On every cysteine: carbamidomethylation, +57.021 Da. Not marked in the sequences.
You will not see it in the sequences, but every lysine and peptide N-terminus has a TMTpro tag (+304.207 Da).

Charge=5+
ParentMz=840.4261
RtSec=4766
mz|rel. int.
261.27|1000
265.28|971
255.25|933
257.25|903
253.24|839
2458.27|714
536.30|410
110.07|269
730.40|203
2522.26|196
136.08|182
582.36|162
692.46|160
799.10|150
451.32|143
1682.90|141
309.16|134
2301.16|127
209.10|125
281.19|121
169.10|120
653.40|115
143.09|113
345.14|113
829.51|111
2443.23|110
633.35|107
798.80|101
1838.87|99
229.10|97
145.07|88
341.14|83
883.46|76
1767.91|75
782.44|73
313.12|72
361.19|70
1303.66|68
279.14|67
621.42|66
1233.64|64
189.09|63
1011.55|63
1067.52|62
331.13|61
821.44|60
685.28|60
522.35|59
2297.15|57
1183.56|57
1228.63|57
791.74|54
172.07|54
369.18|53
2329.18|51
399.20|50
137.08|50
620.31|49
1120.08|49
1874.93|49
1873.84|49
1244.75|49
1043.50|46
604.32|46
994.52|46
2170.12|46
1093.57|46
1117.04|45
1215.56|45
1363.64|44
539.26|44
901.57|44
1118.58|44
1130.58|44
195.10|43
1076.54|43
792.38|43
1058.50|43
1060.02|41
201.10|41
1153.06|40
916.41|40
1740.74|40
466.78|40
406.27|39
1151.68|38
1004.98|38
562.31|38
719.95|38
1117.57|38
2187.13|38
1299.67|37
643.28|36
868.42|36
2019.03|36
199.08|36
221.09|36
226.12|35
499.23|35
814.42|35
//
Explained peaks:
451.32 y1
582.36 y2
653.40 y3
782.44 y4
1093.57 y19(2+)
1228.63 y23(2+)
1299.67 y25(2+)
536.30 b3
633.35 b4
730.40 b5
1011.55 b8
994.52 y6-NH3
1120.08 y20-H2O(2+)
110.07 H immonium
Candidates:
#1 SSGPPPPSGTSGSEAAAGAAAPASQHPATGTGAVQTEAMK - 0.90
Elemental formula: C164[13C]14H287N47[15N]4O63S
Calculated mass: 4197.0894 Da
Intensity explained: 14%
Backbone bonds with an ion: 11 of 39
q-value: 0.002
Protein match: Caprin-1 isoform X2 (Caprin1, A0A9J7JVV4)
Organism: Cricetulus griseus
Measured neutral mass: 4197.094 Da

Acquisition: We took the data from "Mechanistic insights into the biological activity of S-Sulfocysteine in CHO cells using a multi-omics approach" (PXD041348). The biological material was derived from Cricetulus griseus. The sample: run type: fraction series; strain: CHO-K1 GS; material: cells; extract: tryptic peptides, high pH reversed-phase fraction; fraction: fraction 3. Proteins were cut into peptides with trypsin. Tandem mass spectra were obtained on timsTOF Pro.